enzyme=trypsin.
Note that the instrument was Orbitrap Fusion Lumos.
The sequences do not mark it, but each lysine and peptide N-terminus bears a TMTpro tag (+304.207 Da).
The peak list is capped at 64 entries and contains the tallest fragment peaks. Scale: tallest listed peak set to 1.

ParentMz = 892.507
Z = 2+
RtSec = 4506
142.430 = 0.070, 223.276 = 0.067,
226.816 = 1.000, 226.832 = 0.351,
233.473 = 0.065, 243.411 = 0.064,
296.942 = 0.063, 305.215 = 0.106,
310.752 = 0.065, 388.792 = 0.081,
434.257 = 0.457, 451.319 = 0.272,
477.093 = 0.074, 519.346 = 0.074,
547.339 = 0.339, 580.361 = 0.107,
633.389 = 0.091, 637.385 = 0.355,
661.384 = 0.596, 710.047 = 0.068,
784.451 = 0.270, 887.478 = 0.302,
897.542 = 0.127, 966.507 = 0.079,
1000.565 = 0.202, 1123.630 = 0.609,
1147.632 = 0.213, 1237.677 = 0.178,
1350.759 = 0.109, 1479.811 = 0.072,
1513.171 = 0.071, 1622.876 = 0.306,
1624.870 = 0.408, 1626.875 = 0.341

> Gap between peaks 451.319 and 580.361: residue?
The residue mass of glutamate (E) is 129.043, which matches the gap of 129.042.

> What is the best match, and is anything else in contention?
ELNPELFGEK (very strong, 99%)

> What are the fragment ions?
y1 = 451.319 | y2 = 580.361 | y3 = 637.385 | y4 = 784.451 | y5 = 897.542 | y7 = 1123.630 | y8 = 1237.677 | y9 = 1350.759 | b1 = 434.257 | b2 = 547.339 | b3 = 661.384 | b5 = 887.478 | b6 = 1000.565 | b7 = 1147.632 | a2 = 519.346 | a3 = 633.389 | whole tag = 305.215

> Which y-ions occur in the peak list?
y1, y2, y3, y4, y5, y7, y8 and y9.

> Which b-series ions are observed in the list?
b1, b2, b3, b5, b6 and b7.

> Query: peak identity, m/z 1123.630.
m/z 1123.630, ion y7, the last 7 residues (PELFGEK), charge 1+.